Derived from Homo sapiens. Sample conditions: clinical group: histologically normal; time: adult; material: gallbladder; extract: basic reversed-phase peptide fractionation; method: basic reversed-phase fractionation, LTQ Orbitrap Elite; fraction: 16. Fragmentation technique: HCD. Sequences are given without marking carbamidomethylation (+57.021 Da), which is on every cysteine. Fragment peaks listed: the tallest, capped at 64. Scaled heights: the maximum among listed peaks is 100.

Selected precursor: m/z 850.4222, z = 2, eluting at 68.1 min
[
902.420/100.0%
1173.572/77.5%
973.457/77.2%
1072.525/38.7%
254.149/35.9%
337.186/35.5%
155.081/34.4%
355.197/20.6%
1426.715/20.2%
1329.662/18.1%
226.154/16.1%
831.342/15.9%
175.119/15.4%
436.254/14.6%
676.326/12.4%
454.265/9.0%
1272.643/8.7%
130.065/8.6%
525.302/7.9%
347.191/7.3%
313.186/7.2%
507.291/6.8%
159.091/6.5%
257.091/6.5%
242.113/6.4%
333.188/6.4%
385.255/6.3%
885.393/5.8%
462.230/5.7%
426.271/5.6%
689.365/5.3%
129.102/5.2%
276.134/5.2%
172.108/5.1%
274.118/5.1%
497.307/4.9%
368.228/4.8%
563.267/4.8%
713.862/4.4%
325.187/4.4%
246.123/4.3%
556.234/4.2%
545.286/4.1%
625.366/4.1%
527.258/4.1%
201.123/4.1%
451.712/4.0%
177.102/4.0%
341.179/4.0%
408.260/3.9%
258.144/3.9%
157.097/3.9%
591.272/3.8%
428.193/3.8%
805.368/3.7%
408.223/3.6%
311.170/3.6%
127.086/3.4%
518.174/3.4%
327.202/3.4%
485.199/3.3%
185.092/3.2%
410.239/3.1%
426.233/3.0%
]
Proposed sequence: WSPGVTVAPEMCPIR
Certainty: 99%
Modified residues: only the fixed ones; Chemical formula: C75H118N20O21S2; Error: +4.5 ppm; Cleavages seen: 12 of 14; From protein: Fibrillin-1 (FBN1, P35555); Protein positions: 366-380; Organism: Homo sapiens; Neutral mass: 1698.830 Da
Identified fragments: y(1) = 175.119; y(3) = 385.255; y(4) = 545.286; y(5) = 676.326; y(6) = 805.368; y(7) = 902.420; y(7)^2 = 451.712; y(8) = 973.457; y(9) = 1072.525; y(10) = 1173.572; y(11) = 1272.643; y(12) = 1329.662; y(13) = 1426.715; y(13)^2 = 713.862; b(2) = 274.118; b(4) = 428.193; b(5) = 527.258; y(3)-NH3 = 368.228; y(7)-NH3 = 885.393; a(2) = 246.123; internal PG-CO = 127.086; internal GV-CO = 129.102; internal PG = 155.081; internal GV = 157.097; internal SP = 185.092; internal VT = 201.123; internal SPG = 242.113; internal PGV = 254.149; internal GVT = 258.144; internal SPGV = 341.179; internal PGVT = 355.197; internal PGVTV = 454.265; internal PEMC = 518.174; internal PGVTVA = 525.302; Imm-W = 159.091